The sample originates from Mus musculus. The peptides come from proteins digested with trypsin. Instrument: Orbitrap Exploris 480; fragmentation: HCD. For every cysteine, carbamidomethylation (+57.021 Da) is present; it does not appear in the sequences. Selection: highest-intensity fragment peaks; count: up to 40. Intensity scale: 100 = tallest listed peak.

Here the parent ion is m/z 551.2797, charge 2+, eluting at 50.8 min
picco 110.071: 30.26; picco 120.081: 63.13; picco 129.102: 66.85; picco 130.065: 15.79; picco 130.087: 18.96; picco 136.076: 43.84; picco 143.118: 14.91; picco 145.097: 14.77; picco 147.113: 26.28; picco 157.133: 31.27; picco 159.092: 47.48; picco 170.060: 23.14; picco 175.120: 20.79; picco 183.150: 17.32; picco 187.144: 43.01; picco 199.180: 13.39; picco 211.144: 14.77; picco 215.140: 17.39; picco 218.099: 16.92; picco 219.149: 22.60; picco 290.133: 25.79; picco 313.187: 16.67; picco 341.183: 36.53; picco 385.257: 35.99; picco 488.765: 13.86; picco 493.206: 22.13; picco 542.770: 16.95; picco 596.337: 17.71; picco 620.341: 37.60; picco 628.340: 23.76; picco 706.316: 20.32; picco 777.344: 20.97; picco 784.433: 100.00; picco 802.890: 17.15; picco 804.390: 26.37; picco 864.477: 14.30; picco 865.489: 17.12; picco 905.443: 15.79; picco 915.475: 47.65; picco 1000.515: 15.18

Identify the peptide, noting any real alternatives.
  WMGVQDPIR, probability 0.99

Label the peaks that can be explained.
W immonium at 159.092, y1+ at 175.120, a2+ at 290.133, y3+ at 385.257, precursor-NH3++ at 542.770, y5+ at 628.340, y7+ at 784.433, y8+ at 915.475

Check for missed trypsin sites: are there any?
None were missed.

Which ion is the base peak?
m/z 784.433 = y7+; the last 7 residues (GVQDPIR), charge 1+.

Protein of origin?
Ceramide synthase 4 (Cers4, Q9D6J1), residues 67 to 75.

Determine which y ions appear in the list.
y1, y3, y5, y7 and y8.